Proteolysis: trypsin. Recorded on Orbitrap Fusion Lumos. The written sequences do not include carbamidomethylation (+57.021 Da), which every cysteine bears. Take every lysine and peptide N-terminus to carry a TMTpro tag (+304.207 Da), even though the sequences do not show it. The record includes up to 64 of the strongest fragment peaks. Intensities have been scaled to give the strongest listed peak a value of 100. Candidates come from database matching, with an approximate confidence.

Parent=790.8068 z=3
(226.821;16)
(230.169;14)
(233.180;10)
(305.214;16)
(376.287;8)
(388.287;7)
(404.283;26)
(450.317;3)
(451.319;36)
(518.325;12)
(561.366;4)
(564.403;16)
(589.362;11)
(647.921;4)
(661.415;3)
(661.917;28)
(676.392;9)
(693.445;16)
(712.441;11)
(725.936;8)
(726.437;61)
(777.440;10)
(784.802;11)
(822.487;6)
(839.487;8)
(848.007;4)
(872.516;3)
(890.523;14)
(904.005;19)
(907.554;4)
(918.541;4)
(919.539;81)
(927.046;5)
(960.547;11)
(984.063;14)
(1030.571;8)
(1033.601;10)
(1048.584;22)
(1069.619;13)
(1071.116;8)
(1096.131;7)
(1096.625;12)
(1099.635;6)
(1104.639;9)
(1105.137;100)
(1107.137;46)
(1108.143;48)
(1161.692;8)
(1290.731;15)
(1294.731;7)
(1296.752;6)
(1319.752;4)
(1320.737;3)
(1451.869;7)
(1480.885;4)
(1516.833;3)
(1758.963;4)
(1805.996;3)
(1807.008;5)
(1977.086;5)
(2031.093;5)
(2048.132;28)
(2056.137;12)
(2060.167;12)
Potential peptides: {"VNASTLKEPEEIK": "99%"}
Modified residues: only the fixed ones | Elemental formula: C87[13C]21H183N19[15N]6O32 | Calculated monoisotopic mass: 2369.3988 Da | Share of listed intensity explained: 51%
Interpreted peaks:
451.319,y1 +K
564.403,y2 +I
693.445,y3 +E
822.487,y4 +E
919.539,y5 +P
1048.584,y6 +E
1480.885,y7 +K
848.007,y9++ +TL
927.046,y11++ +AS
984.063,y12++ +N
404.283,b1 +V
518.325,b2 +N
589.362,b3 +A
676.392,b4 +S
777.440,b5 +T
890.523,b6 +L
661.917,b7++ +K
1451.869,b8 +E
726.437,b8++
839.487,b10++ +PE
1807.008,b11 +E
904.005,b11++
960.547,b12++ +I
1030.571,y6-H2O
872.516,b6-H2O
376.287,a1
561.366,a3
784.802,p-H2O+++
305.214,intact tag